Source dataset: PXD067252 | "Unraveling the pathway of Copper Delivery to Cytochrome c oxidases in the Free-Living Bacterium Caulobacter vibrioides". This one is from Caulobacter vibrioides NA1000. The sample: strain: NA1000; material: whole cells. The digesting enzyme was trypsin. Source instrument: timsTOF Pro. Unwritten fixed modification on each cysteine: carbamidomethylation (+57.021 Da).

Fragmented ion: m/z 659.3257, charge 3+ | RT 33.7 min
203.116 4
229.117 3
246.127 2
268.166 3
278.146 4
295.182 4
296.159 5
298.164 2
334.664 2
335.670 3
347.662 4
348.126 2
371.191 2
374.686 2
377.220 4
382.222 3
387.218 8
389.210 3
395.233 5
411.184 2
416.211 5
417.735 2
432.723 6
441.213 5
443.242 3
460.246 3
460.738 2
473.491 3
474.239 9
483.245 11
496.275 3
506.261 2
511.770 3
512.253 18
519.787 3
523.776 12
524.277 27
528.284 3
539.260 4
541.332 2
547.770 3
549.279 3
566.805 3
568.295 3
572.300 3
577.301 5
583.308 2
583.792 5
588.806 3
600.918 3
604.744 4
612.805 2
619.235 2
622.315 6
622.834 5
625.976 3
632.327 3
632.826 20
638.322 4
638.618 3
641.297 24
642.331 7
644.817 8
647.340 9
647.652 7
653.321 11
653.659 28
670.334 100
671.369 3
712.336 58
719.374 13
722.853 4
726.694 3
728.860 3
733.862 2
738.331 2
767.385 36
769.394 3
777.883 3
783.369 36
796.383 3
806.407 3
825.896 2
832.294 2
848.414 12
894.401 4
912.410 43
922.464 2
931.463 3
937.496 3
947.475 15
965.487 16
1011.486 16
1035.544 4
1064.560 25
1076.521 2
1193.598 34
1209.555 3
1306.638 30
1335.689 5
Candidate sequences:
  VMRPGEPPTVEAAEAM(+15.99)FK (almost certain)
Theoretical neutral mass: 1974.9543 Da
Error: +0.5 ppm
Intensity explained: 73%
Bonds covered: 11 of 17
Organism: Caulobacter vibrioides
Observed mass: 1974.955 Da
Residues the ladder does not order: V1-R3, P4-E6, M16-K18
What each peak is: b(6) (670.334) | y(6) (712.336) | y(8) (912.410) | y(7) (783.369) | b(7) (767.385) | b(11) (1193.598) | y(12) (1306.638) | precursor-NH3^3+ (653.659) | b(10) (1064.560) | y(5) (641.297) | b(12)^2+ (632.826) | y(4) (512.253) | b(9) (965.487) | y(9) (1011.486) | b(9)-H2O (947.475) | y(7)-CH4SO (719.374) | b(10)-H2O^2+ (523.776) | y(8)-CH4SO (848.414) | precursor-H2O^3+ (653.321) | b(9)^2+ (483.245) | b(9)-H2O^2+ (474.239) | b(3) (387.218) | y(12)-H2O^2+ (644.817) | b(8)^2+ (432.723) | b(13) (1335.689) | int PPT (296.159) | y(3) (441.213) | y(5)-CH4SO (577.301) | y(3)-CH4SO (377.220) | y(8)-H2O (894.401) | y(6)-H2O^2+ (347.662) | int VE (229.117) | b(6)^2+ (335.670) | y(10)-H2O^2+ (547.770) | a(9) (937.496) | int VEAA (371.191) | y(14)-NH3^2+ (738.331)